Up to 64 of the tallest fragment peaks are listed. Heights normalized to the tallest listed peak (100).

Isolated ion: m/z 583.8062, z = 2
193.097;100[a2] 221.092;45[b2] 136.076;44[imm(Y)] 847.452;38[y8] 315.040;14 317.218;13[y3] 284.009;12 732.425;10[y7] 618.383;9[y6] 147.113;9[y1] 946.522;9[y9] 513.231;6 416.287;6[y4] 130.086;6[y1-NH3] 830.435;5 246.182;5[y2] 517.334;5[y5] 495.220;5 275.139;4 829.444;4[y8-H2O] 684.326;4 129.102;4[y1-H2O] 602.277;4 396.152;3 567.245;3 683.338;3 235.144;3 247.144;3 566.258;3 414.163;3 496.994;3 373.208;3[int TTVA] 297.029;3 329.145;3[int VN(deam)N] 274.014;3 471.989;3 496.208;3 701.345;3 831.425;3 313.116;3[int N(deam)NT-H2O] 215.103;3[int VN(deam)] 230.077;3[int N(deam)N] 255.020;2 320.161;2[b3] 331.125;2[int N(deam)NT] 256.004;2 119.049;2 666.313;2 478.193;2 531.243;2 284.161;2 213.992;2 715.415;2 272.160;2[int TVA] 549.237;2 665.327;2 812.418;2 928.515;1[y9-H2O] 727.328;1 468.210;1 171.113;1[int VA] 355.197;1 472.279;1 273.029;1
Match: GYVN(deam)NTTVAVK
Match confidence: near certain
Other possibilities: nothing close
Bond coverage: 9 of 10
Protein: Interleukin-1 receptor-associated kinase 4 (IRAK4, Q9NWZ3)
Position in protein: 203-213
Organism: Homo sapiens
Observed mass: 1165.598 Da
Order taken from the database: G1-Y2

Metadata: Taxonomy: Homo sapiens. Digestion of the proteins employed trypsin. Fragmentation technique: HCD.